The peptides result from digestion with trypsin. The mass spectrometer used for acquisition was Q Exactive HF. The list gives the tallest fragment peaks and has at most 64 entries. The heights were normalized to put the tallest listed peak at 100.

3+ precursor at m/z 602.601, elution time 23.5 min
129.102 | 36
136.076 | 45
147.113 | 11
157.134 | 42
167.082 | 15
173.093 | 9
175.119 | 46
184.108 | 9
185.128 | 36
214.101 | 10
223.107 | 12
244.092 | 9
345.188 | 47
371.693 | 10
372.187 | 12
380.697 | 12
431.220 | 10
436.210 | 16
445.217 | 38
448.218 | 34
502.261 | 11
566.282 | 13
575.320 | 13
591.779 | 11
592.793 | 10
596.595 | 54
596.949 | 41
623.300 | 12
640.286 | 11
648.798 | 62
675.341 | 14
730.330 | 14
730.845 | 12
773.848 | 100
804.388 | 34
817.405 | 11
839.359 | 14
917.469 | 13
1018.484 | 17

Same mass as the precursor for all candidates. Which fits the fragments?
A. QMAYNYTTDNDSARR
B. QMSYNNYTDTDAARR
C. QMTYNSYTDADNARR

The peptide is QMSYNNYTDTDAARR (B). Ion matches (b and y): 3 for A, 8 for B and 4 for C.

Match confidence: 0.99
Interpreted peaks: 773.848 (y13 2+); 648.798 (y11 2+); 596.595 (parent-H2O 3+); 345.188 (y6 2+); 175.119 (y1); 136.076 (Imm-Y); 804.388 (y7); 839.359 (y14 2+); 730.330 (y12 2+); 591.779 (y10 2+); 640.286 (y11-NH3 2+)